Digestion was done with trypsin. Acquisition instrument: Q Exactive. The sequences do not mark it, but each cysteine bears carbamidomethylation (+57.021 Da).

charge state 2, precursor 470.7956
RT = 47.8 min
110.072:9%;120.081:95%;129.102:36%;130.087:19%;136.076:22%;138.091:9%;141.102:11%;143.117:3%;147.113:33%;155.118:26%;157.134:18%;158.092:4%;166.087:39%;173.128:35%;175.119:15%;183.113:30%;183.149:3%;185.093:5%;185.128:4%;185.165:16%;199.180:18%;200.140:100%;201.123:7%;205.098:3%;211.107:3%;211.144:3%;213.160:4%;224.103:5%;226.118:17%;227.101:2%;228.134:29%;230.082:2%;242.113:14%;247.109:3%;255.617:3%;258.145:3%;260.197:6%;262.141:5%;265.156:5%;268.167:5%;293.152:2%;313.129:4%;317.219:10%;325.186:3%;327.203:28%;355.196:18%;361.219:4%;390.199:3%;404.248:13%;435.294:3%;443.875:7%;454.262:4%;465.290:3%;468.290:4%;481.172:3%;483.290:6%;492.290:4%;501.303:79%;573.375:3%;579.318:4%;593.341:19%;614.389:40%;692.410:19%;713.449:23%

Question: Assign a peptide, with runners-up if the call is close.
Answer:
1. NLVLPSGLK, probability 99%

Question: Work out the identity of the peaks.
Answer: y1-18 at 129.102 | y1-17 at 130.087 | y1 at 147.113 | a2 at 200.140 | b2-17 at 211.107 | int. PSG-18 at 224.103 | b2 at 228.134 | int. PSG at 242.113 | int. SGL at 258.145 | y2 at 260.197 | y3 at 317.219 | b3 at 327.203 | int. LPSG at 355.196 | y4 at 404.248 | y5-18 at 483.290 | y5 at 501.303 | y6 at 614.389 | y7 at 713.449

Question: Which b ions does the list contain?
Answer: b2 and b3.

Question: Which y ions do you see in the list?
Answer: y1, y2, y3, y4, y5, y6 and y7.